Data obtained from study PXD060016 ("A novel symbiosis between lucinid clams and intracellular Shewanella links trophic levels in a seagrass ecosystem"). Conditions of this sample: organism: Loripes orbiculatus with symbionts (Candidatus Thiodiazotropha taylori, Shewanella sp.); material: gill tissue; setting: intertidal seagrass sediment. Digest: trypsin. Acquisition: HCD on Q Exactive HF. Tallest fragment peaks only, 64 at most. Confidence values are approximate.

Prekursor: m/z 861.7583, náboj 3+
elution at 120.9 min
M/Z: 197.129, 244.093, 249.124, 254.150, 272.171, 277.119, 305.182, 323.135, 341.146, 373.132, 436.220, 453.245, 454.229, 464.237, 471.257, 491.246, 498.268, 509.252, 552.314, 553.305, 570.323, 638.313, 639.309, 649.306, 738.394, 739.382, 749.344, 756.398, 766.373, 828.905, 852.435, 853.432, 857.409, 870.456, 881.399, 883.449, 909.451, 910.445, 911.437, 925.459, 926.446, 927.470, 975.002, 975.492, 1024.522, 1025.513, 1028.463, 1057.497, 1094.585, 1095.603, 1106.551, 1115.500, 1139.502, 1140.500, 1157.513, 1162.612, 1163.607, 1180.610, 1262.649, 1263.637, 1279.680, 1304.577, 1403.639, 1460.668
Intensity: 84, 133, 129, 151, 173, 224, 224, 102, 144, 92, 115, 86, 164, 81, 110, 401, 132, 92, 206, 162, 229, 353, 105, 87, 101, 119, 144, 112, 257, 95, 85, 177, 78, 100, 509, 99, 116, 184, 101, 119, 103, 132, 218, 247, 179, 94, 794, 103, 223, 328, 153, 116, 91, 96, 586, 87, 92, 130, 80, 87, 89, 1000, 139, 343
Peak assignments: 305.182 -> y3; 491.246 -> y5; 638.313 -> y6; 766.373 -> y7; 881.399 -> y8; 1028.463 -> y9; 1157.513 -> y10; 1304.577 -> y11; 1403.639 -> y12; 1460.668 -> y13; 828.905 -> y15 2+; 857.409 -> y16 2+; 471.257 -> b5; 570.323 -> b6; 756.398 -> b7; 870.456 -> b8; 927.470 -> b9; 1024.522 -> b10; 1180.610 -> b12; 1279.680 -> b13; 749.344 -> y7-NH3; 1139.502 -> y10-H2O; 341.146 -> b4-NH3; 453.245 -> b5-H2O; 454.229 -> b5-NH3; 552.314 -> b6-H2O; 738.394 -> b7-H2O; 739.382 -> b7-NH3; 852.435 -> b8-H2O; 909.451 -> b9-H2O; 910.445 -> b9-NH3; 1106.551 -> b11-NH3; 1162.612 -> b12-H2O; 1262.649 -> b13-NH3; 197.129 -> internal PV; 244.093 -> internal DQ; 249.124 -> internal FE-CO; 254.150 -> internal GPV; 277.119 -> internal FE; 1140.500 -> y10-H2O M+1; 1163.607 -> b12-H2O M+1
Peptide candidates:
* QAGTIVWNGPVGVFEFDQFGEGTK	99%
Mods: none; Formula: C119H171N29O36; Monoisotopic mass: 2582.2442 Da; Explained intensity: 73%; Bonds covered: 16 of 23; Precursor neutral mass: 2582.253 Da; Order not fixed by the main ion series: Q1-I5, G20-E21, G22-K24